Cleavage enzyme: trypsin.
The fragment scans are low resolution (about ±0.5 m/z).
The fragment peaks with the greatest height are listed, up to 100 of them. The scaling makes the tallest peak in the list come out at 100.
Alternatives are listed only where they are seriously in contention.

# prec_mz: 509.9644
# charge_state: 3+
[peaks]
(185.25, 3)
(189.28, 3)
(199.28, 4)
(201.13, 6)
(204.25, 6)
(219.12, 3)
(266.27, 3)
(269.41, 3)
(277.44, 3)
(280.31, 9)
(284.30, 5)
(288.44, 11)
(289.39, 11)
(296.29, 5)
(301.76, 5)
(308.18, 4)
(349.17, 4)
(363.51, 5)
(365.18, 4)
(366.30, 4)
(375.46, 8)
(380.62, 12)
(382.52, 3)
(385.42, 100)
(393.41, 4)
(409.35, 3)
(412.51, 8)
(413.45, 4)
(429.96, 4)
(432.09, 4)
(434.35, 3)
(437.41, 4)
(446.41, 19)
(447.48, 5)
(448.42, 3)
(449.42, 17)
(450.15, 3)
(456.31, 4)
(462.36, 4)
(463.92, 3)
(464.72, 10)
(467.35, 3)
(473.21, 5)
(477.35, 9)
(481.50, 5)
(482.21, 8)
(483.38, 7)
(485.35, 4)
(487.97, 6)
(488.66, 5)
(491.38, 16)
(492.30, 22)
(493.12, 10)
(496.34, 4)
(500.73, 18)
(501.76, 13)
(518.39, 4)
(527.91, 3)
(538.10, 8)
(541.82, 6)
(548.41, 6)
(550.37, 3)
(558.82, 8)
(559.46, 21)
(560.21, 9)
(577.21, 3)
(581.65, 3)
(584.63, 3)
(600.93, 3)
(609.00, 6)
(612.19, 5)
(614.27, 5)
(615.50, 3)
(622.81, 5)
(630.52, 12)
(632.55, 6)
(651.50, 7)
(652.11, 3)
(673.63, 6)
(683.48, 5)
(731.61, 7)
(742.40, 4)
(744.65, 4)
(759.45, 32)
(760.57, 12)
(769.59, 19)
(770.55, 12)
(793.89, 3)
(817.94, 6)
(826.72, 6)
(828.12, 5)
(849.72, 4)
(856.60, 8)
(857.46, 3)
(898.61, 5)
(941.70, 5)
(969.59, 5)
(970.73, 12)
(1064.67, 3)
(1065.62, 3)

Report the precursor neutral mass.
It is 1526.871 Da, since (m/z − 1.00728) × 3 gives that value.

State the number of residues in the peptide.
Residues: 14.

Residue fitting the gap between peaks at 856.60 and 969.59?
Gap 112.99: leucine or isoleucine (L/I), residue mass 113.08.

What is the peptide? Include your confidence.
LGIQAFEPLLIEGK
Match confidence: near certain, 99%

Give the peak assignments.
m/z 204.25: y2
m/z 266.27: b3-H2O
m/z 280.31: y5^2
m/z 284.30: b3
m/z 380.62: b7^2
m/z 385.42: y7^2
m/z 446.41: y4
m/z 447.48: y4 isotope
m/z 559.46: y5
m/z 630.52: b6
m/z 759.45: b7
m/z 760.57: b7 isotope
m/z 769.59: y7
m/z 770.55: y7 isotope
m/z 856.60: b8
m/z 857.46: b8 isotope
m/z 898.61: y8
m/z 969.59: b9

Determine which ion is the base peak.
The annotation at m/z 385.42 is y7^2, which stands for the last 7 residues (PLLIEGK), charge 2+.

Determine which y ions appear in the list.
y2, y4, y5, y7 and y8.